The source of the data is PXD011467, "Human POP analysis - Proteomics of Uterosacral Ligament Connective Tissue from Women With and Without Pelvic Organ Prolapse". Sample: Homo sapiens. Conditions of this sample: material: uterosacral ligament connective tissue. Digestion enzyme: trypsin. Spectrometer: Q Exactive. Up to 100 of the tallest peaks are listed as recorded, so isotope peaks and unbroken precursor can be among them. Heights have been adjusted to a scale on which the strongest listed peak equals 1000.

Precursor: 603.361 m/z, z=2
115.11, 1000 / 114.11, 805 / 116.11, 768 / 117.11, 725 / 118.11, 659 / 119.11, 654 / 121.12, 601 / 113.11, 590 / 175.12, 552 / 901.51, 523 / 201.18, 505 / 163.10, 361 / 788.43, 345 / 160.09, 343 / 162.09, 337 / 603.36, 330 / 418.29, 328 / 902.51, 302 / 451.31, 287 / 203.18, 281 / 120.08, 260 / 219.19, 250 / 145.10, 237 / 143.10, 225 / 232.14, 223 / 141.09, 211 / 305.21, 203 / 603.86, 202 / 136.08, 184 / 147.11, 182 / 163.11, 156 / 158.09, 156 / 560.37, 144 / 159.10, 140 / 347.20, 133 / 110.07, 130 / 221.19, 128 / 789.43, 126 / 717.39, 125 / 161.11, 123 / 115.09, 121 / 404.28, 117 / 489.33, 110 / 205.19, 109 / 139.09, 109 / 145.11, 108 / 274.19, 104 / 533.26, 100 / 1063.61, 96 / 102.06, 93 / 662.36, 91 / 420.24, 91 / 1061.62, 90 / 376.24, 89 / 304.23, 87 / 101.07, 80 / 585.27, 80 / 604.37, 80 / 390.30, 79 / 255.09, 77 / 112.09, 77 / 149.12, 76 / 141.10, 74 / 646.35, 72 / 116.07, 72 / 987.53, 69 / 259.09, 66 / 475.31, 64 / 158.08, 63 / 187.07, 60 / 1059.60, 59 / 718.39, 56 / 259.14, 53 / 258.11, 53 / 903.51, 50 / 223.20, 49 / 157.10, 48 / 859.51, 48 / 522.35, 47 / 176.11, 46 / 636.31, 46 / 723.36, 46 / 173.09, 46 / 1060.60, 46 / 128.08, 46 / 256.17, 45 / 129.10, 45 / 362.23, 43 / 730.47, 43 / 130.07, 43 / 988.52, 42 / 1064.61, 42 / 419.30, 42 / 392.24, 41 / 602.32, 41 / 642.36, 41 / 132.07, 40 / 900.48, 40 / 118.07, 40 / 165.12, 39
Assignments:
  175.12 y_1+ +R
  347.20 y_3+ +AT
  533.26 y_5+ +GE
  646.35 y_6+ +I
  717.39 y_7+ +A
  788.43 y_8+ +A
  418.29 b_1+ +[iTRAQ8plex]-L
  489.33 b_2+ +A
  560.37 b_3+ +A
  730.47 b_5+ +IG
  859.51 b_6+ +E
  158.09 y_1-NH3+
  259.14 y_2-NH3+
  390.30 a_1+
  256.17 int AAI
  258.11 int GEA
  102.06 immonium E
  112.09 immonium R-NH3
  305.21 intact tag
  113.11 reporter ion
  114.11 reporter ion
  115.11 reporter ion
  116.11 reporter ion
  117.11 reporter ion
  118.11 reporter ion
  119.11 reporter ion
  121.12 reporter ion
  419.30 b_1+ M+1
  718.39 y_7+ M+1
  789.43 y_8+ M+1
Proposed sequence: [iTRAQ8plex]-LAAIGEATR
Confidence in the match: 99%
Calculated monoisotopic mass: 1204.7082 Da; Bond coverage: 7 of 8; Neutral mass: 1204.707 Da; Order not fixed by the main ion series: A7-T8